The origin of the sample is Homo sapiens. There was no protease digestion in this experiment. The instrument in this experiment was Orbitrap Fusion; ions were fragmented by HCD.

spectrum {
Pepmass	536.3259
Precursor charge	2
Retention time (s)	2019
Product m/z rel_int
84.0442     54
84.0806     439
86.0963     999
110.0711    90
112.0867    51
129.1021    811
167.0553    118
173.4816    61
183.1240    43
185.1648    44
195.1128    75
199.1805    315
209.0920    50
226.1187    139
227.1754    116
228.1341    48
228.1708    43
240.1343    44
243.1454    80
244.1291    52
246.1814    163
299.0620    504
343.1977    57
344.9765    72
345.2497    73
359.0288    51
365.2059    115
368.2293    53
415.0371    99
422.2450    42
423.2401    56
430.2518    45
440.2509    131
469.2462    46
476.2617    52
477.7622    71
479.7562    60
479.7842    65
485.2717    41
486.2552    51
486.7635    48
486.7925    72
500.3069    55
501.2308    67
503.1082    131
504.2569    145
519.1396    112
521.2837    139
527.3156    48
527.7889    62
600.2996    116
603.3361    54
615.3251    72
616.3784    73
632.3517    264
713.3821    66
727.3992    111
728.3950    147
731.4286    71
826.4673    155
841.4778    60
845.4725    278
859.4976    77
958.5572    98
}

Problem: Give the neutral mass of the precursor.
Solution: The neutral mass is 1070.637 Da, from (m/z − 1.00728) × 2.

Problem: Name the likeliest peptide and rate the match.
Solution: ILNKEEVKV (0.95); alternatively LIGGKVEEVK (0.05)

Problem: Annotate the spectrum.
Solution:
y2: 246.18
y3: 345.25
y5: 603.34
y6: 731.43
y7: 845.47
y7++: 423.24
y8: 958.56
y8++: 479.78
b2: 227.18
b6: 727.40
b7: 826.47
y2-H2O: 228.17
a2: 199.18
precursor-H2O++: 527.32
LNKE internal: 485.27
KEEV internal: 486.26
NKEE internal: 501.23
immonium E-H2O: 84.04
immonium K-NH3: 84.08
immonium L/I: 86.10

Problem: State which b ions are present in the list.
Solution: b2, b6 and b7.

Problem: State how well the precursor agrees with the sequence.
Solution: The theoretical value, m/z 536.3241, yields a relative error of +3.4 ppm.